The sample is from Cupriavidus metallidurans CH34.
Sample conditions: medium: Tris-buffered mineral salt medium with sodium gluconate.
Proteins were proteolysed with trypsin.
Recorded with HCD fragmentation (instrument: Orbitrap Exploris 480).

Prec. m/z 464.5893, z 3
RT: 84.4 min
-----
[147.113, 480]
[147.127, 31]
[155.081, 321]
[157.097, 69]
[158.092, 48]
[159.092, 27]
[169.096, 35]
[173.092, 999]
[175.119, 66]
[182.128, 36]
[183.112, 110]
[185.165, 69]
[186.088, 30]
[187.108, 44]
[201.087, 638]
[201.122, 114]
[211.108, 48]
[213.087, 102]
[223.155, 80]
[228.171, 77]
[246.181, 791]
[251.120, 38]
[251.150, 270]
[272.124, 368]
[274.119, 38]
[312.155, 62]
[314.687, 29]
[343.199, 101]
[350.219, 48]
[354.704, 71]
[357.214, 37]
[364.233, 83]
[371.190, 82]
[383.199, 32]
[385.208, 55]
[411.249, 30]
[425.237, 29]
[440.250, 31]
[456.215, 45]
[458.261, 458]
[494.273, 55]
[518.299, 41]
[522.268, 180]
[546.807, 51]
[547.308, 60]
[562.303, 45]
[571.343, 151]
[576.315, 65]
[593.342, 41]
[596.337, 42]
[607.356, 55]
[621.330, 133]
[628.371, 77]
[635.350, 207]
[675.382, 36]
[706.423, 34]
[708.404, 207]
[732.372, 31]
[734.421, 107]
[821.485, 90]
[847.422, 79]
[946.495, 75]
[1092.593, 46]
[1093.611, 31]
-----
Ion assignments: 147.113 [y(1)], 157.097 [int(VG)], 173.092 [a(2)], 201.087 [b(2)], 213.087 [int(PD)], 223.155 [int(IH-CO)], 228.171 [y(2)-H2O], 246.181 [y(2)], 251.150 [int(IH)], 272.124 [int(VGD)], 312.155 [int(PDV)], 343.199 [y(3)-H2O], 350.219 [int(VIH)], 354.704 [y(6)^2+], 364.233 [int(IHL)], 371.190 [int(VGDV)], 385.208 [int(GDVI)], 411.249 [y(7)^2+], 425.237 [int(LPDV)], 440.250 [y(4)-H2O], 458.261 [y(4)], 518.299 [y(9)^2+], 546.807 [y(10)^2+], 547.308 [y(10)^2+ isotope], 571.343 [y(5)], 596.337 [y(11)^2+], 708.404 [y(6)], 821.485 [y(7)], 1092.593 [y(10)]
Matches: {"AEVGDVIHLPDVK": "99%"}
Share of listed intensity explained: 70%; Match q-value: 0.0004; Taxon: Cupriavidus metallidurans; Peptide ends: one end was not made by the enzyme